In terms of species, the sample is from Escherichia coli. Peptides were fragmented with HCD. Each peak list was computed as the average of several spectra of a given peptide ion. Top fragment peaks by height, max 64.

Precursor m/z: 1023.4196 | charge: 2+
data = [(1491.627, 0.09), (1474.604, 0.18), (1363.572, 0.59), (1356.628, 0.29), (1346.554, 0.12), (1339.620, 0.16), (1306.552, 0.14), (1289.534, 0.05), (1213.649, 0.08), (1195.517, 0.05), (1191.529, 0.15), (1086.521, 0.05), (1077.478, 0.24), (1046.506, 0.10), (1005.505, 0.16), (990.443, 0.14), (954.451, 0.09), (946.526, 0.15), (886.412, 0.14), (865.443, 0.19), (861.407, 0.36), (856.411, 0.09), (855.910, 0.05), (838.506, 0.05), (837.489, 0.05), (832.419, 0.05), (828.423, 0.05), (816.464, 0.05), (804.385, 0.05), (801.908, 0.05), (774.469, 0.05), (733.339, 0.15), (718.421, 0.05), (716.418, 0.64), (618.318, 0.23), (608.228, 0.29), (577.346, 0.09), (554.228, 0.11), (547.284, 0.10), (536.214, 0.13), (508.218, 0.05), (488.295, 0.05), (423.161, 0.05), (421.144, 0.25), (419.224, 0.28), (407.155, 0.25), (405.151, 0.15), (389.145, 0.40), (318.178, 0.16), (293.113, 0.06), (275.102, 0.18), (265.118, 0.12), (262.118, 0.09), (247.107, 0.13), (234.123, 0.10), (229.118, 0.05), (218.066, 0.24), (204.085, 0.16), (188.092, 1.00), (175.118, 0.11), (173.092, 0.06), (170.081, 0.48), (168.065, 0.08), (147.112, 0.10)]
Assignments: y1+ (147.11), y3+ (318.18), y4+ (419.22), y5+ (547.28), y6+ (618.32), y7+ (733.34), y8+ (804.39), y9+ (861.41), y10+ (990.44), y11+ (1077.48), y12+ (1191.53), y13+ (1306.55), y14+ (1363.57), b2+ (293.11), b3+ (407.16), b4+ (554.23), y13-NH3+ (1289.53), y14-NH3+ (1346.55), y15-H2O+ (1474.60), b2-H2O+ (275.10), b3-H2O+ (389.15), b4-H2O+ (536.21), a2+ (265.12), NF-CO internal (234.12), NF internal (262.12)
Peptide candidates: {"EYNFQ[Deamidated]GN[Deamidated]NSEGADAQTGNK": 0.80, "EYN[Deamidated]FQGN[Deamidated]NSEGADAQTGNK": 0.10, "EYNFQ[Deamidated]GNN[Deamidated]SEGADAQTGNK": 0.05}
Localization is not certain.
Species: Escherichia coli